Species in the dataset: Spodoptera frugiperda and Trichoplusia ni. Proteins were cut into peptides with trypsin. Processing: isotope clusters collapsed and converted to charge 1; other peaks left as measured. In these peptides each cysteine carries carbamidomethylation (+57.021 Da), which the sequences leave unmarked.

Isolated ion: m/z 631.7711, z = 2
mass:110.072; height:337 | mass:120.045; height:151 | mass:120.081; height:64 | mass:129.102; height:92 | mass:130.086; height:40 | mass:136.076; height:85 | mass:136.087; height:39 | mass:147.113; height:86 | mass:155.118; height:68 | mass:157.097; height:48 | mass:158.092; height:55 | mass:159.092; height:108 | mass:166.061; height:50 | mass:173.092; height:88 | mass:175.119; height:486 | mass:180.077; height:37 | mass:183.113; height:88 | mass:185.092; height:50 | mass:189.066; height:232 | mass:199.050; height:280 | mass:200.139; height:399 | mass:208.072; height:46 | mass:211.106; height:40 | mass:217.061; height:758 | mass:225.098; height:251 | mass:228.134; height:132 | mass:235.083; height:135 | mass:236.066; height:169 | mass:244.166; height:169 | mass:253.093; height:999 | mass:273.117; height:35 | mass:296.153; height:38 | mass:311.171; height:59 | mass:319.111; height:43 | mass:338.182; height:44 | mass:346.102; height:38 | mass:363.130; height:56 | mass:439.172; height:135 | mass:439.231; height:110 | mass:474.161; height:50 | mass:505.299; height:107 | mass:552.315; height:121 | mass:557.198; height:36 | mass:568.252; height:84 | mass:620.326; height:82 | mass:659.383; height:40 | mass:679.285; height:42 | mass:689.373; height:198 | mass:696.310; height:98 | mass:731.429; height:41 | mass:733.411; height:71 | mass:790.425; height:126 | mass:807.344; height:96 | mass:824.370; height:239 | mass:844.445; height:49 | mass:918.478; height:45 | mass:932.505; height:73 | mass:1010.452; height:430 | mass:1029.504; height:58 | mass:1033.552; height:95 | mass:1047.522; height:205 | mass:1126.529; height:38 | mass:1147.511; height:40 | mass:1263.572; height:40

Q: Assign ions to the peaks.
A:
mz,ion
110.072,imm. H
120.081,imm. F
158.092,y1-NH3
159.092,imm. W
175.119,y1
225.098,a2
235.083,b2-H2O
253.093,b2
273.117,y2-NH3
439.172,b3
568.252,y4
679.285,y5-NH3
696.310,y5
807.344,y6-NH3
824.370,y6
1010.452,y7
1147.511,y8

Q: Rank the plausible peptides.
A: DHWQQFMDR (prob. 99%)